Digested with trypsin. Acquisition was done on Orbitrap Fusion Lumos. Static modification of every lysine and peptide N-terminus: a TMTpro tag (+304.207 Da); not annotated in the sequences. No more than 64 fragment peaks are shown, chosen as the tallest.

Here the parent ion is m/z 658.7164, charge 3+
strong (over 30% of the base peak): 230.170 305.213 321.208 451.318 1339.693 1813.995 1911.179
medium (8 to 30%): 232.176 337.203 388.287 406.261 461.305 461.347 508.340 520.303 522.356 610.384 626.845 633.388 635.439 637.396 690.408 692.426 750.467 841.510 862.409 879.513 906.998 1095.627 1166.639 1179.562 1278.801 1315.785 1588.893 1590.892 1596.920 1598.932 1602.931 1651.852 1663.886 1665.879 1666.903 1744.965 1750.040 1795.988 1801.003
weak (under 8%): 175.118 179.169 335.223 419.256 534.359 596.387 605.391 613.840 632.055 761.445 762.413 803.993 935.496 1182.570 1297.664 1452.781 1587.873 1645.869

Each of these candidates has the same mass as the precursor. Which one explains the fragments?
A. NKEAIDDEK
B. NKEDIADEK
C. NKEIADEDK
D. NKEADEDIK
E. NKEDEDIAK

It's E: NKEDEDIAK. How many b and y ions match? 3 for A, 5 for B, 3 for C, 3 for D and 10 for E.

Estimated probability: 99%
Ions assigned:
- intact tag, 305.213
- b(1), 419.256
- y(1), 451.318
- y(2), 522.356
- y(3), 635.439
- y(4), 750.467
- b(8)^2+, 762.413
- y(5), 879.513
- b(4), 1095.627
- b(6), 1339.693
- b(7), 1452.781